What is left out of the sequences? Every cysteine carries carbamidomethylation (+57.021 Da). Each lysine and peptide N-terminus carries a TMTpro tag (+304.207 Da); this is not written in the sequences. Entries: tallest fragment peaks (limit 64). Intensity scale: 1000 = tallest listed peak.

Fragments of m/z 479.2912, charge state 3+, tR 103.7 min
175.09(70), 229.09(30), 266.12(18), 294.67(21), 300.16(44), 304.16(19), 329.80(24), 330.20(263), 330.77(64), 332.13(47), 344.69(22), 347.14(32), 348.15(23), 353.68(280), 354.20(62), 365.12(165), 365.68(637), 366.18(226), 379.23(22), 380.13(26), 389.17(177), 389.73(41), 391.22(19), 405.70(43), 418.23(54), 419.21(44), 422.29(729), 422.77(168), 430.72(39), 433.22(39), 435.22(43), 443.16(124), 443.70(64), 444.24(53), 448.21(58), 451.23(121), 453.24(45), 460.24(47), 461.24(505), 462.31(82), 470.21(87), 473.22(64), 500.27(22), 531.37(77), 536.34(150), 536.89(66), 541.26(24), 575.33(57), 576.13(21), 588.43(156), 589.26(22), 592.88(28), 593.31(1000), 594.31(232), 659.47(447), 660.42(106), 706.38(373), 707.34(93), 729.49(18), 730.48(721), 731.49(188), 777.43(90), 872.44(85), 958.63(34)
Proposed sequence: LLGAALDLW(kyn)R
Certainty: highly likely, 90%
Other possibilities: nothing close
Elemental formula: C60[13C]7H111N15[15N]2O17
Monoisotopic mass: 1434.8519 Da
Mass error: -0.1 ppm
Intensity explained: 78%
From protein: Regulatory protein (KY5_0473c, A0A291Q180)
Neutral mass: 1434.852 Da
Marked peaks:
| m/z | ion |
|---|---|
| 175.09 | y(1) |
| 330.20 | b(4)++ |
| 347.14 | y(2)-H2O |
| 353.68 | y(5)++ |
| 365.12 | y(2) |
| 365.68 | b(5)++ |
| 389.17 | y(6)++ |
| 418.23 | b(1) |
| 422.29 | b(6)++ |
| 453.24 | y(8)++ |
| 460.24 | y(3)-H2O |
| 461.24 | y(3)-NH3 |
| 462.31 | y(3)-NH3 13C |
| 531.37 | b(2) |
| 536.34 | b(8)++ |
| 575.33 | y(4)-H2O |
| 576.13 | y(4)-H2O 13C |
| 588.43 | b(3) |
| 589.26 | b(3) 13C |
| 593.31 | y(4) |
| 594.31 | y(4) 13C |
| 659.47 | b(4) |
| 660.42 | b(4) 13C |
| 706.38 | y(5) |
| 707.34 | y(5) 13C |
| 730.48 | b(5) |
| 731.49 | b(5) 13C |
| 777.43 | y(6) |
| 958.63 | b(7) |

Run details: Biological source: Streptomyces formicae. Experimental condition: material: whole-cell biomass; medium: SFM agar; time: 5 days growth. Peptides were generated by digestion with trypsin. MS2 spectra: CID, acquired on Orbitrap Eclipse. The fragment scans are low resolution (about ±0.5 m/z).